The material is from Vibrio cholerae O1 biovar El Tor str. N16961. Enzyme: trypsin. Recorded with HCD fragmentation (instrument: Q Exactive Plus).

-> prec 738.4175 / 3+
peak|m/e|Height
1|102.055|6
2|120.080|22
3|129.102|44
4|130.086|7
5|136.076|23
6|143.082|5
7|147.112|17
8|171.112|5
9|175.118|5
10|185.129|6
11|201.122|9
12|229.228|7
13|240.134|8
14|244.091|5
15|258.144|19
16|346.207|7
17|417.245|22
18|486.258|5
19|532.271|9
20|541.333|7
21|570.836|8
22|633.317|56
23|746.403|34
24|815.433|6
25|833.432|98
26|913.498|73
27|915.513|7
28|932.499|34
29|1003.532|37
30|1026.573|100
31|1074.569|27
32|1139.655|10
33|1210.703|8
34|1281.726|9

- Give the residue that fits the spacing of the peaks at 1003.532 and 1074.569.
  The observed gap, 71.037, agrees with the residue mass of alanine (A), 71.037.

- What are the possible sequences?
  {"KVLAESGLDIIAAVSLTDAAQK": "99%"}

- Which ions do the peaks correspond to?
  102.055 is imm(E), 129.102 is y1-H2O, 130.086 is y1-NH3, 143.082 is AA internal, 147.112 is y1, 171.112 is GL internal, 185.129 is LA internal, 201.122 is SL internal, 258.144 is y2-NH3, 346.207 is y3, 417.245 is y4, 532.271 is y5, 541.333 is b5, 633.317 is y6, 746.403 is y7, 815.433 is y8-H2O, 833.432 is y8, 913.498 is b9, 932.499 is y9, 1003.532 is y10, 1026.573 is b10, 1074.569 is y11, 1139.655 is b11, 1210.703 is b12, 1281.726 is b13